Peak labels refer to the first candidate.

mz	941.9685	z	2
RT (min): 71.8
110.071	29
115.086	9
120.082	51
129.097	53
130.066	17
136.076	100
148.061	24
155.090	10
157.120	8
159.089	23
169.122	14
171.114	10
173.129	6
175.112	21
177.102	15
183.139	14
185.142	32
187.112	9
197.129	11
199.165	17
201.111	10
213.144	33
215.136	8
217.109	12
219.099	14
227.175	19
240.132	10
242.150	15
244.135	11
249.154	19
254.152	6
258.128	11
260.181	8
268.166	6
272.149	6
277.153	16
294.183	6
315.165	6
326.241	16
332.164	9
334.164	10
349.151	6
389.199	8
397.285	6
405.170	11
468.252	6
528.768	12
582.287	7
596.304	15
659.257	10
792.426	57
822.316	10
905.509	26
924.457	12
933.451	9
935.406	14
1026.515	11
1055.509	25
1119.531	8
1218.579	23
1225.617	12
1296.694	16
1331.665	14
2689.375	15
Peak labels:
148.061 → y1
219.099 → y2
389.199 → y4
326.241 → b3
397.285 → b4
1055.509 → b10
1218.579 → b11
1331.665 → b12
933.451 → precursor-NH3²⁺
242.150 → internal-LGA
349.151 → internal-NAY
136.076 → immonium Y
Likeliest peptide: LVLAPDNM[Oxidation]NAYLYLGAE
Confidence: 0.90
Other candidates: LVLAP[Oxidation]DNMNAYLYLGAE 0.10
Localization is not certain.
Chemical formula: C85H131N19O27S; Bonds covered: 8 of 16; Measured neutral mass: 1881.922 Da; Peptide ends: one end was not made by the enzyme; Residues whose order the peaks leave open: L1-L3, P5-A10, L14-G15

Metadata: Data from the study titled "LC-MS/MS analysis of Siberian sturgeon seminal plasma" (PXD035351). Taxon: Acipenser baerii. The sample: material: seminal plasma; treatment: LH-RH injection. Proteins were proteolysed with trypsin. Data were collected on Orbitrap Exploris 480.